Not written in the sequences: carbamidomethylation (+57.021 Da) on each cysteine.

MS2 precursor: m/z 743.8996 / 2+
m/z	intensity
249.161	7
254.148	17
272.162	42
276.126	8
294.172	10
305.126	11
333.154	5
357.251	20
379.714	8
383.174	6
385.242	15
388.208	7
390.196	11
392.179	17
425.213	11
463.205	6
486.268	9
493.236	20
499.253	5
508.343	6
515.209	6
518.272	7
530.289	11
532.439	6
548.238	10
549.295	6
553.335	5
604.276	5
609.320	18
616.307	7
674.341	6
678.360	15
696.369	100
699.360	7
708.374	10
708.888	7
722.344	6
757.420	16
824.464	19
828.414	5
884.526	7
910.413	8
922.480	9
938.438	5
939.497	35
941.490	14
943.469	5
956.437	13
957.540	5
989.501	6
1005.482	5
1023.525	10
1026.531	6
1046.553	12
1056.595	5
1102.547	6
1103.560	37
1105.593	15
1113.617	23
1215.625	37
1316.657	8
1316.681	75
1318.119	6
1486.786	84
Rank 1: AVTLYDKPASFFK (confident, 99%)
Elemental formula: C72H107N15O19; Precursor error: -1.4 ppm; Share of listed intensity explained: 55%; Cleavages seen: 8 of 12; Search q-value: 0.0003; Species: Mus musculus; Stretches of unproven order: P8-S10, F11-K13
Assignments: y6 (696.369), y7 +K (824.464), y8 +D (939.497), y9 +Y (1102.547), y10 +L (1215.625), y11 +T (1316.681), y12²⁺ +V (708.374), b3 +AVT (272.162), b4 +L (385.242), b10 (1046.553), y6-H2O (678.360), y8-NH3 (922.480), b3-H2O (254.148), b5-H2O (530.289), a4 (357.251), precursor (1486.786), int LYD (392.179)

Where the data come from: Derived from Mus musculus. Sample details: material: sperm from caudal epididymis; time: 8 weeks old; multiplexed genotypes: Tmem232 knockout and wild type. Digestion of the proteins employed trypsin. The mass spectrometer was timsTOF Pro. Charge deconvolution was applied to those fragments whose charge was readable.